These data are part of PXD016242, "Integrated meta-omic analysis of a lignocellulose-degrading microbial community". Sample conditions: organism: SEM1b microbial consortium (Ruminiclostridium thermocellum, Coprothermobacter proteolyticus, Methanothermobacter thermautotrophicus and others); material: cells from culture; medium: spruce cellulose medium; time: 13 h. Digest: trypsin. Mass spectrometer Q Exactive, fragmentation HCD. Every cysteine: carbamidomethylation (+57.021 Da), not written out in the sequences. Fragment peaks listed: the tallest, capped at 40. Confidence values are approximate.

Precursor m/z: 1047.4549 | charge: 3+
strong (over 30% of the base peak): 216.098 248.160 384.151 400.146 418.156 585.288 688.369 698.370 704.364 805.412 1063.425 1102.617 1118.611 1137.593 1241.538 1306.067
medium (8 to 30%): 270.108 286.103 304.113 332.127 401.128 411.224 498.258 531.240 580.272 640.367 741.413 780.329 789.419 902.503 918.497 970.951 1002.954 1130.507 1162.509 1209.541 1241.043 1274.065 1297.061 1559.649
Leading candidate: NTSDIESAFGDGAYATAFM[+15.9949]GPWVISSYTK, carrying a calcium ion in place of two protons (+37.947 Da) at an undetermined site (0.40)
Measured neutral mass: 3139.343 Da
Fragment ions: 248.160 = y2, 411.224 = y3, 498.258 = y4, 585.288 = y5, 698.370 = y6, 1137.593 = y10, 1241.043 = y23++, 216.098 = b2, 418.156 = b4, 531.240 = b5, 286.103 = b3-NH3, 400.146 = b4-H2O, 401.128 = b4-NH3, 304.113 = int(TSD), 1241.538 = y23++ M+1